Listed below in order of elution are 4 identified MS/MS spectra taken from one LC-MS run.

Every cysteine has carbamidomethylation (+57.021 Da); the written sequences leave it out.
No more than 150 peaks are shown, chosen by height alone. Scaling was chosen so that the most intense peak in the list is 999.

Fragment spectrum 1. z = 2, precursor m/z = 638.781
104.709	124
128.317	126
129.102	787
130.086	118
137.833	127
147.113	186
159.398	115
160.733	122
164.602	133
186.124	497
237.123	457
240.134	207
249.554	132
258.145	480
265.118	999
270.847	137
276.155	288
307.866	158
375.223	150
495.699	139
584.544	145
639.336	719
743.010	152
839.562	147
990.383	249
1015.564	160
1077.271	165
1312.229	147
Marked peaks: 147.113 (y1 +K), 276.155 (y2 +E), 990.383 (y8), 495.699 (y8^2), 186.124 (b2 +GK), 129.102 (y1-18), 130.086 (y1-17), 258.145 (y2-18)
Best match: GKTPEDDEEEK - strong, 90%
Observed mass: 1275.547 Da

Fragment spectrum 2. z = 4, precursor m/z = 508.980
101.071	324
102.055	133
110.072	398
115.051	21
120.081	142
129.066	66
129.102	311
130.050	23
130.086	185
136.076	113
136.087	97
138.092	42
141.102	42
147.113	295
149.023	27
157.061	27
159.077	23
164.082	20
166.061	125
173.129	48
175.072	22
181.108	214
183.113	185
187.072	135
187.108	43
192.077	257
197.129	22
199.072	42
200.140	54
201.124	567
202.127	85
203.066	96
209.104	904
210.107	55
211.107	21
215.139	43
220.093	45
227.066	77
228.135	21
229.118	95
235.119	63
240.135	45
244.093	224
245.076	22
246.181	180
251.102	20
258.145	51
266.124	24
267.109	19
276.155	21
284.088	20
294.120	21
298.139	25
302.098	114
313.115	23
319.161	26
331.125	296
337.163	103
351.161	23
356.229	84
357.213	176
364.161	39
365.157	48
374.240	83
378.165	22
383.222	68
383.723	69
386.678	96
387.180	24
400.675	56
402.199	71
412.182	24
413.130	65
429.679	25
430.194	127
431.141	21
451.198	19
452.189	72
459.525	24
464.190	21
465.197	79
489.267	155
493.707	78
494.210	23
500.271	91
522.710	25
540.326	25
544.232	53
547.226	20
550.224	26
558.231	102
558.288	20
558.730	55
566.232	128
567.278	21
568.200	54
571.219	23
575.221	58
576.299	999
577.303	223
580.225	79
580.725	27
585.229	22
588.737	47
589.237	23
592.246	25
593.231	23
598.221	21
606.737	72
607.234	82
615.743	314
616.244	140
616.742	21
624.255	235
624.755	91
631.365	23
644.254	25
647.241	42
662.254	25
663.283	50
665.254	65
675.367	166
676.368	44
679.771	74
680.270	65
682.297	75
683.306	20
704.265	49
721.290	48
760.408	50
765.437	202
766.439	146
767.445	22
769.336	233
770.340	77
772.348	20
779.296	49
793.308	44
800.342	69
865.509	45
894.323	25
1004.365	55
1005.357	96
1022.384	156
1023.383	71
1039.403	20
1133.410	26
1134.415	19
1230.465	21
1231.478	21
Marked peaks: 147.113 (y1 +K), 246.181 (y2 +V), 374.240 (y3 +Q), 489.267 (y4 +D), 576.299 (y5 +S), 675.367 (y6 +V), 209.104 (b2 +AH), 337.163 (b3 +Q), 452.189 (b4 +D), 566.232 (b5 +N), 663.283 (b6 +P), 800.342 (b7 +H), 400.675 (b7^2), 465.197 (b8^2 +E), 493.707 (b9^2 +G), 558.231 (b10^2 +E), 615.743 (b11^2 +D), 679.771 (b12^2 +Q), 129.102 (y1-18), 130.086 (y1-17), 356.229 (y3-18), 357.213 (y3-17), 558.288 (y5-18), 606.737 (b11-18^2), 607.234 (b11-17^2), 181.108 (a2), 772.348 (a7), 159.077 (int. EG-28), 175.072 (int. SD-28), 187.072 (int. EG), 187.108 (int. VS), 200.140 (int. QV-28), 203.066 (int. SD), 227.066 (int. ED-18), 228.135 (int. QV), 235.119 (int. PH), 244.093 (int. QD), 245.076 (int. ED), 266.124 (int. HQ), 267.109 (int. HE), 284.088 (int. GED-18), 302.098 (int. GED), 313.115 (int. SDQ-18), 331.125 (int. SDQ), 364.161 (int. PHE), 430.194 (int. DQVS), 431.141 (int. EGED), 464.190 (int. DNPH), 550.224 (int. PHEGE), 665.254 (int. PHEGED), 101.071 (immonium Q), 102.055 (immonium E), 110.072 (immonium H), 210.107 (b2 13C), 494.210 (b9^2 13C), 558.730 (b10^2 13C), 577.303 (y5 13C), 616.244 (b11^2 13C), 616.742 (b11^2 13C2), 676.368 (y6 13C), 680.270 (b12^2 13C)
Best match: AHQDNPHEGEDQVSDQVK - very strong, 99%
Observed mass: 2031.891 Da

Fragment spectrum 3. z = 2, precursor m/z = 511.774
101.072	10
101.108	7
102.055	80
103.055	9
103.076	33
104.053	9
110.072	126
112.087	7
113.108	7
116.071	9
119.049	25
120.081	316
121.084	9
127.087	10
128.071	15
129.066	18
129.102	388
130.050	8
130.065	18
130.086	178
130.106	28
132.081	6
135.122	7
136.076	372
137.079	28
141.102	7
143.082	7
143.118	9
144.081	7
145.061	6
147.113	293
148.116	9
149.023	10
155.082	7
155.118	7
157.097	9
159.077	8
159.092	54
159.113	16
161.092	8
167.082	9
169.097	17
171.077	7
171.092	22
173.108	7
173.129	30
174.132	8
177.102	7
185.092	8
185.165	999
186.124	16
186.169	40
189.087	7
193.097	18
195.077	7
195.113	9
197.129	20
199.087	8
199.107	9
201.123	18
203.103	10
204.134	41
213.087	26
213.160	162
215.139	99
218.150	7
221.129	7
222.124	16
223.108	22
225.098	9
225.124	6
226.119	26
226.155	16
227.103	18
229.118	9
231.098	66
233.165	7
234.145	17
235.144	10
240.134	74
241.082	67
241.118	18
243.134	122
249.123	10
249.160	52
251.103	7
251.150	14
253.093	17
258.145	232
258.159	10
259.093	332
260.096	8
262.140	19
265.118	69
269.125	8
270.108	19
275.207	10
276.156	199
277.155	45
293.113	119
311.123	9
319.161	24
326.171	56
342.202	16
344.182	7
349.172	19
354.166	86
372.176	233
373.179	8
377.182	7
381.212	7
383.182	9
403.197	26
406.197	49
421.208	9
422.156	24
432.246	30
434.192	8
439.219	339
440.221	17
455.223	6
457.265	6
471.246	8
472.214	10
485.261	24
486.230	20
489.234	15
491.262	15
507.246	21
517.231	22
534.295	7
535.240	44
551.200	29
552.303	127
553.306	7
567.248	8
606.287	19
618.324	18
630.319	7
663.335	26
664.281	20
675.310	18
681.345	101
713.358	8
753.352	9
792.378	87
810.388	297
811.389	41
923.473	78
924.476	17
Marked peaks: 147.113 (y1 +K), 276.156 (y2 +E), 439.219 (y3 +Y), 552.303 (y4 +I), 681.345 (y5 +E), 810.388 (y6 +E), 923.473 (y7 +I), 213.160 (b2 +VI), 342.202 (b3 +E), 471.246 (b4 +E), 129.102 (y1-18), 130.086 (y1-17), 258.145 (y2-18), 421.208 (y3-18), 534.295 (y4-18), 663.335 (y5-18), 792.378 (y6-18), 185.165 (a2), 215.139 (int. IE-28), 225.124 (int. IE-18), 231.098 (int. EE-28), 241.082 (int. EE-18), 243.134 (int. IE), 249.160 (int. IY-28), 259.093 (int. EE), 265.118 (int. YE-28), 277.155 (int. IY), 293.113 (int. YE), 354.166 (int. IEE-18), 372.176 (int. IEE), 406.197 (int. EIY), 485.261 (int. IEEI), 535.240 (int. EEIY), 101.108 (immonium K), 102.055 (immonium E), 136.076 (immonium Y), 137.079 (immonium Y 13C), 148.116 (y1 13C), 186.169 (a2 13C), 260.096 (int. EE 13C), 373.179 (int. IEE 13C), 440.221 (y3 13C), 553.306 (y4 13C), 811.389 (y6 13C), 924.476 (y7 13C)
Best match: VIEEIYEK - very strong, 99%
Observed mass: 1021.533 Da

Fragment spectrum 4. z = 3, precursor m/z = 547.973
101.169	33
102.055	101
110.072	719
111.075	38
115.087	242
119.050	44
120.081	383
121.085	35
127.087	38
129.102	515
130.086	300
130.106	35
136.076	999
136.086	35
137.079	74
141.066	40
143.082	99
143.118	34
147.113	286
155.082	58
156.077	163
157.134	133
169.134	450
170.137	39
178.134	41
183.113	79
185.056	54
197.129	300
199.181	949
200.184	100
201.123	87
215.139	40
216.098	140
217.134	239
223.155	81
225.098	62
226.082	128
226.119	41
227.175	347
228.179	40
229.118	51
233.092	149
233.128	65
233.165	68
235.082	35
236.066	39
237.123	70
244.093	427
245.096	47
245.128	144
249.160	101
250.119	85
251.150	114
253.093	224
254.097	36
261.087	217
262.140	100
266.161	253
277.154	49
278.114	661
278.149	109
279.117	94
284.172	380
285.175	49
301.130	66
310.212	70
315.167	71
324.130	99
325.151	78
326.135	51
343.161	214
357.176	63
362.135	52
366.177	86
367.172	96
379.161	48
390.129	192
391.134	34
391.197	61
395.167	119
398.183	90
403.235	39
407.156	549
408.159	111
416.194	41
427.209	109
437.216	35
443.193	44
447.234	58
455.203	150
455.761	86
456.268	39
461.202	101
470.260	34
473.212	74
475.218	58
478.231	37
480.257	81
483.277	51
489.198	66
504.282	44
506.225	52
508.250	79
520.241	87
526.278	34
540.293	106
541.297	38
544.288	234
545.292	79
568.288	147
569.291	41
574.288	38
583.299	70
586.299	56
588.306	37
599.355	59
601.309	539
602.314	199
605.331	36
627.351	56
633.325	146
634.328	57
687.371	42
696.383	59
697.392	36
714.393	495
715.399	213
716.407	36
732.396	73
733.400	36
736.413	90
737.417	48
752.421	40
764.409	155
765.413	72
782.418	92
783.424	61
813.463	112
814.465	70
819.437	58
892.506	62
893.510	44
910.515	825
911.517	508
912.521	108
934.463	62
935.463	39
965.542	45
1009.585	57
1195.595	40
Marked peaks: 147.113 (y1 +K), 284.172 (y2 +H), 447.234 (y3 +Y), 544.288 (y4 +P), 601.309 (y5 +G), 714.393 (y6 +L), 813.463 (y7 +V), 910.515 (y8 +P), 455.761 (y8^2), 1009.585 (y9 +V), 227.175 (b2 +LL), 504.282 (b4 +YN), 633.325 (b5 +E), 732.396 (b6 +V), 129.102 (y1-18), 130.086 (y1-17), 266.161 (y2-18), 526.278 (y4-18), 199.181 (a2), 605.331 (a5), 310.212 (int. PVL), 325.151 (int. NEV-18), 343.161 (int. NEV), 391.197 (int. LYN), 398.183 (int. PYH), 407.156 (int. YNE), 455.203 (int. GPYH), 506.225 (int. YNEV), 520.241 (int. LYNE), 627.351 (int. PVLGPY), 102.055 (immonium E), 110.072 (immonium H), 136.076 (immonium Y), 111.075 (immonium H 13C), 130.106 (y1-18 13C), 137.079 (immonium Y 13C), 200.184 (a2 13C), 228.179 (b2 13C), 285.175 (y2 13C), 408.159 (int. YNE 13C), 545.292 (y4 13C), 602.314 (y5 13C), 634.328 (b5 13C), 715.399 (y6 13C), 716.407 (y6 13C2), 733.400 (b6 13C), 814.465 (y7 13C), 911.517 (y8 13C), 912.521 (y8 13C2)
Best match: LLYNEVPVLGPYHK - very strong, 99%
Observed mass: 1640.897 Da

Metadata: The sample is from Mus musculus. Recorded for this sample: fraction: SAX fraction pH 3. Protein cleavage by trypsin. The fragments were produced by HCD.